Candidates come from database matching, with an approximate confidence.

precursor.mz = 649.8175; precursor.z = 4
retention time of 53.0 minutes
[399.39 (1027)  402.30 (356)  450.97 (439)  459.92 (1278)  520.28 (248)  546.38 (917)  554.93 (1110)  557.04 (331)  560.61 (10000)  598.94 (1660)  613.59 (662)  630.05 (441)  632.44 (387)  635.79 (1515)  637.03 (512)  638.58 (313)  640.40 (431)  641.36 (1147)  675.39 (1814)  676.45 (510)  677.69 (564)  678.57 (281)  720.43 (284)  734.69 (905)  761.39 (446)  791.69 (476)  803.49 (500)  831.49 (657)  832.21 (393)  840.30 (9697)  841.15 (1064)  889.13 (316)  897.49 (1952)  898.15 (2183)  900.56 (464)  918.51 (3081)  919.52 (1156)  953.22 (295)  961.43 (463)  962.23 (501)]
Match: RIEFEQDPNNQIM(+15.99)VTEDFAKR (confidence 0.99)
Calculated mass: 2595.2388 Da
Mass error: +0.8 ppm
Protein's organism: Magallana gigas
Neutral mass: 2595.241 Da
Fragment assignments: b3 at 399.39, b6²⁺ at 402.30, b7²⁺ at 459.92, b4 at 546.38, y14³⁺ at 560.61, y15³⁺ at 598.94, y16³⁺ at 641.36, b5 at 675.39, b5 M+1 at 676.45, y12²⁺ at 734.69, y13²⁺ at 791.69, b6 at 803.49, y14²⁺ at 840.30, y15²⁺ at 897.49, b7-H2O at 900.56, b7 at 918.51, b7 M+1 at 919.52, y16²⁺ at 961.43

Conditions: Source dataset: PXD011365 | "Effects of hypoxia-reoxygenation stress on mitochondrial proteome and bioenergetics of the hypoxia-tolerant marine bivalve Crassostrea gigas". The origin of the sample is Magallana gigas. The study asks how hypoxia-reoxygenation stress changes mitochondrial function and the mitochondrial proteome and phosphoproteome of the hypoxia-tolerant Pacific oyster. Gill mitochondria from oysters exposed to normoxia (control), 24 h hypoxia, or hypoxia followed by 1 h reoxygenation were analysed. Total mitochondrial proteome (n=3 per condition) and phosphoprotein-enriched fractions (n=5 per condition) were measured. Sample details: material: gill mitochondria. Digestion was done with trypsin. Fragmentation by CID. Fragments were measured at unit resolution, so match them within 0.5 m/z.